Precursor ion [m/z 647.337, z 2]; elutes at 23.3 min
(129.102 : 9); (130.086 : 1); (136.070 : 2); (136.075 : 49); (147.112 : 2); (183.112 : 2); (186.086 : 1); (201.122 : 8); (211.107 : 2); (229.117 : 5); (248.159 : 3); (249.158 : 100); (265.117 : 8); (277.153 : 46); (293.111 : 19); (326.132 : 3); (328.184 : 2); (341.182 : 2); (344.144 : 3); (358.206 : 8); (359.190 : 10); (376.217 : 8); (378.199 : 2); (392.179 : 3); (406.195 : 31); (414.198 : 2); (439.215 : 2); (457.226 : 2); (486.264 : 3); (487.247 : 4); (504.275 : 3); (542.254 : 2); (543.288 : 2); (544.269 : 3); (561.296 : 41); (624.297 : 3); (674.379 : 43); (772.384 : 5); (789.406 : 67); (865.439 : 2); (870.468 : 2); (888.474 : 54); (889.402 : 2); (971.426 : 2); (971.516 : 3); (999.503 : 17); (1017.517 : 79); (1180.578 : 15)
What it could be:
1. LYEVDLGQQTK	secure, 99%
Mods: none; Elemental formula: C57H92N14O20; Theoretical neutral mass: 1292.6612 Da; Matched intensity: 96%; Cleavages seen: 10 of 10; Precursor neutral mass: 1292.659 Da
Annotated peaks: 249.16 -> a2 | 1017.52 -> y9 | 789.41 -> y7 | 888.47 -> y8 | 136.08 -> imm. Y | 277.15 -> b2 | 674.38 -> y6 | 561.30 -> y5 | 406.20 -> b3 | 293.11 -> internal YE | 999.50 -> y9-H2O | 1180.58 -> y10 | 359.19 -> y3-NH3 | 129.10 -> y1-H2O | 376.22 -> y3 | 201.12 -> internal EV-CO | 358.21 -> y3-H2O | 265.12 -> internal YE-CO | 229.12 -> internal EV | 772.38 -> b7-H2O | 504.28 -> y4 | 544.27 -> y5-NH3 | 392.18 -> internal YEV | 486.26 -> y4-H2O | 344.14 -> internal EVD | 326.13 -> internal EVD-H2O | 248.16 -> y2 | 378.20 -> a3 | 870.47 -> y8-H2O | 414.20 -> internal DLGQ | 328.18 -> internal VDL | 147.11 -> y1 | 211.11 -> internal EV-H2O | 543.29 -> y5-H2O | 457.23 -> internal EVDL | 186.09 -> internal GQ | 130.09 -> y1-NH3

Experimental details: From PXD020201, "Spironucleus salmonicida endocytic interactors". Organism of origin: Spironucleus salmonicida. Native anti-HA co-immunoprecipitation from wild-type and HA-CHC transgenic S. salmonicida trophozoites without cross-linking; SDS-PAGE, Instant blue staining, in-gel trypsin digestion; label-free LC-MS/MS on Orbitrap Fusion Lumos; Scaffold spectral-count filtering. The sample: extract: native anti-HA co-immunoprecipitation eluate. Peptides were produced with trypsin as the protease. MS used: Orbitrap Fusion Lumos.